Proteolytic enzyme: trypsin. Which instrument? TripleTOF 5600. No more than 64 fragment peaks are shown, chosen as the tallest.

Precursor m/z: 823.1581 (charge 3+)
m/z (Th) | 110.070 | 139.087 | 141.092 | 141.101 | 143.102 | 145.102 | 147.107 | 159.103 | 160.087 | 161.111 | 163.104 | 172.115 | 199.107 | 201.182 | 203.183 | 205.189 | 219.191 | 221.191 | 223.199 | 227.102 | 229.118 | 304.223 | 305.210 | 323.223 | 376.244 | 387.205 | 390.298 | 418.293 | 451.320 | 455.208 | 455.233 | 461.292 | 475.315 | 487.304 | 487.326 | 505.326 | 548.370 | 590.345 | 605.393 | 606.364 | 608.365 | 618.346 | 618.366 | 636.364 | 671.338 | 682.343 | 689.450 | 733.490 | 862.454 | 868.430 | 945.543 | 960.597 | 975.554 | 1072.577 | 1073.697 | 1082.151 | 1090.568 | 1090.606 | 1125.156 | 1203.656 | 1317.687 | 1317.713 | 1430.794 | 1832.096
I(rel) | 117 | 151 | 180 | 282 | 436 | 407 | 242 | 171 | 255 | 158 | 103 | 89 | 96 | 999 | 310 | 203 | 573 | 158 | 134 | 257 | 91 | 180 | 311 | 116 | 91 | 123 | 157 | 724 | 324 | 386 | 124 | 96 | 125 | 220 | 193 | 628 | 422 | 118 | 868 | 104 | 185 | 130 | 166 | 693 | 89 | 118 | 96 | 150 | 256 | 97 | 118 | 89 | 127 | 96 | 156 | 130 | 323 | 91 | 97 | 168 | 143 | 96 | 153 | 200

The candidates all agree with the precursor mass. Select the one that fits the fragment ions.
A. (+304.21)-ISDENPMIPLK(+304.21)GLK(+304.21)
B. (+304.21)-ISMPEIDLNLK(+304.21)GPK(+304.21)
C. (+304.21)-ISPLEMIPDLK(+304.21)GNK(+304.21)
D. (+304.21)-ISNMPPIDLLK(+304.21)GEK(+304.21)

B, which is (+304.21)-ISMPEIDLNLK(+304.21)GPK(+304.21). Number of matched b and y ions: 3 for A, 14 for B, 4 for C and 3 for D.

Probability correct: 0.99
Fragment annotation:
199.107  int(PE-CO)
227.102  int(PE)
229.118  int(ID)
305.210  intact tag
390.298  a_1+
418.293  b_1+
451.320  y_1+
455.208  int(PEID)
487.326  b_2-H2O+
505.326  b_2+
548.370  y_2+
605.393  y_3+
608.365  a_3+
618.366  b_3-H2O+
636.364  b_3+
689.450  y_7++
862.454  b_5+
975.554  b_6+
1072.577  b_7-H2O+
1090.568  b_7+
1203.656  b_8+
1317.713  b_9+
1430.794  b_10+
1832.096  y_11+